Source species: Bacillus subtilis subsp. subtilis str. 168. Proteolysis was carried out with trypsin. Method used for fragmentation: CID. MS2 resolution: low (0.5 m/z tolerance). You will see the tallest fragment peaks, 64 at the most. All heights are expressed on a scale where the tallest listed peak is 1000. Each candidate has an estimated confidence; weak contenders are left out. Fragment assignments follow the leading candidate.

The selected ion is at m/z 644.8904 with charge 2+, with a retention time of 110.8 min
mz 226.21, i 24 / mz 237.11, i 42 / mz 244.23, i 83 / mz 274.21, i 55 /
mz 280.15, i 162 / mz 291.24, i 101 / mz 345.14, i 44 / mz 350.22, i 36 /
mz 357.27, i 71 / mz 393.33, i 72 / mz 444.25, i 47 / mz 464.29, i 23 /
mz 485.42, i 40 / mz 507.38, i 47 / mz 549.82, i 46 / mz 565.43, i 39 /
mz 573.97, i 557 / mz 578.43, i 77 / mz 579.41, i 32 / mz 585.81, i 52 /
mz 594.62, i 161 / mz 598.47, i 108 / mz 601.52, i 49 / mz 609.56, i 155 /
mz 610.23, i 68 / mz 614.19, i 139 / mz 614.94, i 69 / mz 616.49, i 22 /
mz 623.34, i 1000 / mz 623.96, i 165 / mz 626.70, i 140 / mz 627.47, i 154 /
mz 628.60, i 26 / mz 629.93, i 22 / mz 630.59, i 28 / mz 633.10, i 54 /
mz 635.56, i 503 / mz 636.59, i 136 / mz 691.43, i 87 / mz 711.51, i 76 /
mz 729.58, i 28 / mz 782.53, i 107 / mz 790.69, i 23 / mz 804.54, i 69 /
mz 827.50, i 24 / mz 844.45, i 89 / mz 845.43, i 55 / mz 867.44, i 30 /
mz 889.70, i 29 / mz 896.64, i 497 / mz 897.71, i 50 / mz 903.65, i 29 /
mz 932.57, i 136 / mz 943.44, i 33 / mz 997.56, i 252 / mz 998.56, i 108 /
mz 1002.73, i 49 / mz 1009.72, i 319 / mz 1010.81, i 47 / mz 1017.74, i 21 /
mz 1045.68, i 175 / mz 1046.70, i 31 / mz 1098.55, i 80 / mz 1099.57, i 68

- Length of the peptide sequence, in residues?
  11 residues in total.

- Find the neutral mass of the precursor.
  Neutral mass = 2 × (m/z − 1.00728) = 1287.766 Da.

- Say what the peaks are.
  244.23 is y2+; 357.27 is y3+; 485.42 is y4+; 598.47 is y5+; 711.51 is y6+; 782.53 is y7+; 896.64 is y8+; 1009.72 is y9+; 573.97 is y10++; 280.15 is b2+; 393.33 is b3+; 507.38 is b4+; 578.43 is b5+; 691.43 is b6+; 804.54 is b7+; 932.57 is b8+; 1045.68 is b9+; 226.21 is y2-H2O+; 635.56 is parent-H2O++; 579.41 is b5+ M+1; 897.71 is y8+ M+1; 1010.81 is y9+ M+1; 1046.70 is b9+ M+1

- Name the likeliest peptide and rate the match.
  [+43.0058]-VHINALLQLPK, good, 90%

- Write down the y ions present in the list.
  y2, y3, y4, y5, y6, y7, y8, y9 and y10.